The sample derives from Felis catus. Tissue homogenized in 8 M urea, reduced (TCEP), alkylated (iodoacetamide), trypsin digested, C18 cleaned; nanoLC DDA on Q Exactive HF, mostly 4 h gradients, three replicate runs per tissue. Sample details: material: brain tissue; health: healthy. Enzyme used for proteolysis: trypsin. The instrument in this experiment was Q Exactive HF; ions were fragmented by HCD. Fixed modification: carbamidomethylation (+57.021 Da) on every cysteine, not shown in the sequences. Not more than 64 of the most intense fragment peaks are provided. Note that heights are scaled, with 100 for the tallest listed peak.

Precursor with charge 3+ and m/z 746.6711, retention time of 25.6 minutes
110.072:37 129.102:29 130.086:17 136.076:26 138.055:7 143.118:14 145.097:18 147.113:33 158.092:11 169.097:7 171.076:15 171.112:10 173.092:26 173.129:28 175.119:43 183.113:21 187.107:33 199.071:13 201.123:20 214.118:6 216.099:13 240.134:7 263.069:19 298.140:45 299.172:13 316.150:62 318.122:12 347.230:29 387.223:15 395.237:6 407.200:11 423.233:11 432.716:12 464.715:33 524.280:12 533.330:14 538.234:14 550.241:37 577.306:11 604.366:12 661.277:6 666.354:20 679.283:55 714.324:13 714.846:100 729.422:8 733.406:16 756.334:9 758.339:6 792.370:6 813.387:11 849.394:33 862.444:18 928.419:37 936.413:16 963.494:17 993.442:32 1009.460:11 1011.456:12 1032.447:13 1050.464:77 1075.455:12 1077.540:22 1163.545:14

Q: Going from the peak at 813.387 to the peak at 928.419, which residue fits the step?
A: It works out to 115.032, which fits aspartate (D) (residue mass 115.027).

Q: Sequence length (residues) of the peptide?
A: It has 21 residues.

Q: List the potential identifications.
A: TAIHTAAM(ox)DM(ox)LGGSGIESQCR
Certainty: 99%

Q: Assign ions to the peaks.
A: immonium H at 110.072, internal LG-28 at 143.118, a2 at 145.097, y1-17 at 158.092, internal LG at 171.112, b2 at 173.092, y1 at 175.119, internal SQ at 216.099, internal M(ox)D at 263.069, y2-17 at 318.122, b8(2+) at 407.200, b4 at 423.233, b9(2+) at 464.715, b5 at 524.280, b10(2+) at 538.234, y4 at 550.241, b6-18 at 577.306, y5-18 at 661.277, b7 at 666.354, y5 at 679.283, y6 at 792.370, b8 at 813.387, y7 at 849.394, b9 at 928.419, y8 at 936.413, y9 at 993.442, b10-64 at 1011.456, b20(2+) at 1032.447, y10 at 1050.464, b10 at 1075.455, y11 at 1163.545